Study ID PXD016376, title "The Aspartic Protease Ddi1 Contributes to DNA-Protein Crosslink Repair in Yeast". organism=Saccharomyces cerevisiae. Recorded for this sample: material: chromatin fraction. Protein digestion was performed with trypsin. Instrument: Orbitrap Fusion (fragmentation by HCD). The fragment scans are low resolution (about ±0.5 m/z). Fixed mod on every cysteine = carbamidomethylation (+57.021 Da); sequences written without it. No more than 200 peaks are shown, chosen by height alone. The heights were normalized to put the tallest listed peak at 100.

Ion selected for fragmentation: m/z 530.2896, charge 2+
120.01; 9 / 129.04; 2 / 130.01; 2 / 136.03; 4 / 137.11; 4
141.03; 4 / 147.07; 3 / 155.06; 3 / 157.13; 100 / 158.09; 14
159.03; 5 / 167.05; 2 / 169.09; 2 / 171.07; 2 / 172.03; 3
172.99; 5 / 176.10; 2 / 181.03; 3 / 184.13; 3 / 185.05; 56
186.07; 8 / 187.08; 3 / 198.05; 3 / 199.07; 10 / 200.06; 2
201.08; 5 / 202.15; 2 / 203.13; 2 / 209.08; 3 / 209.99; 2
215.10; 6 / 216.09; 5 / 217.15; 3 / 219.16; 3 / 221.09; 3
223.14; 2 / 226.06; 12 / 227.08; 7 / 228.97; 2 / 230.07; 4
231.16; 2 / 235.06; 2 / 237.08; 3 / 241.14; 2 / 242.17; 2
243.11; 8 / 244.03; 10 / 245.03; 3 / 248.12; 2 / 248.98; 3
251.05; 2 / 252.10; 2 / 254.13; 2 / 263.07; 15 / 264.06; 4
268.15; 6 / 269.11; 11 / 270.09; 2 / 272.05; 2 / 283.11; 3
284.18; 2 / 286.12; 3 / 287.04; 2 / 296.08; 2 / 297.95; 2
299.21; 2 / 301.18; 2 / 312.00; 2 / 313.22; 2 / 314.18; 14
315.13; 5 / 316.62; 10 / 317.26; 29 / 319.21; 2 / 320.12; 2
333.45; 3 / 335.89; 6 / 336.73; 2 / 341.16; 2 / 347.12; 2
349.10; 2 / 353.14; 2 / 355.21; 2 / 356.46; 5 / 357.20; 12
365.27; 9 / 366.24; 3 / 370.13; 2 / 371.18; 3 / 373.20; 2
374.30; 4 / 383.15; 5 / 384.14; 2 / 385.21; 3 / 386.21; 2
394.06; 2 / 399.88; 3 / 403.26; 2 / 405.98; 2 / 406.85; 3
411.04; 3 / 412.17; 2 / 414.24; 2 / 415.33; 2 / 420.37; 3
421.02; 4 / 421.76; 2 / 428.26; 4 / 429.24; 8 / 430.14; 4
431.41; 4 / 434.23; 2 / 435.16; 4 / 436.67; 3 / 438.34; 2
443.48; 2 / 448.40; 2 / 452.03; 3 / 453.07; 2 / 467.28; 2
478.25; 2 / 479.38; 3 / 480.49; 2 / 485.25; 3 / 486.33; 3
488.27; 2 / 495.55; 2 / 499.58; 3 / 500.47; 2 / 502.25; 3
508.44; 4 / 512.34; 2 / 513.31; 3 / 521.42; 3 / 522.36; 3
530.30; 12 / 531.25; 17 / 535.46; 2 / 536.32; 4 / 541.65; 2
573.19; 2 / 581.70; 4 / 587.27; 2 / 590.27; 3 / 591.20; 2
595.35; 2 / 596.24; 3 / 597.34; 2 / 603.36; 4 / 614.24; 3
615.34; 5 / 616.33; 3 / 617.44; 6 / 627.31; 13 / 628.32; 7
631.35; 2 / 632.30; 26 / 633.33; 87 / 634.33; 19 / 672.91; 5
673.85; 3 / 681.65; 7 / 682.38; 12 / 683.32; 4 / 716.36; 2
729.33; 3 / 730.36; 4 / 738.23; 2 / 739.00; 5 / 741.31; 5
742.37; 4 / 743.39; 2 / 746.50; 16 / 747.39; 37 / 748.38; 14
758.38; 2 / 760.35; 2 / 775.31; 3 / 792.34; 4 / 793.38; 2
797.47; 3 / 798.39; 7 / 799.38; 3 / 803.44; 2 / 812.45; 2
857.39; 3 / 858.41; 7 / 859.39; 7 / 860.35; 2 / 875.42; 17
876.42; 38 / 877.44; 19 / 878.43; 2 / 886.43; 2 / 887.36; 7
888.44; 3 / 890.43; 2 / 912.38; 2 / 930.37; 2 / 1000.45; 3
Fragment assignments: imm(F) = 120.01, y1 = 185.05, b2 = 201.08, y2 = 314.18, b6-H2O = 615.34, b6 = 633.33, b6 13C = 634.33, b7 = 746.50, b8-H2O = 857.39, b8 = 875.42
Candidate sequences:
- TVGDLFLER(+10.01), probability 85%
- other, probability 15%
Calculated mass: 1058.5636 Da | Mass error: +1.0 ppm | Explained intensity: 20% | Source protein: Protein arginine N-methyltransferase 2 (RMT2, Q03305) | Organism: Saccharomyces cerevisiae | Residues the ladder does not order: T1-V2, G3-F6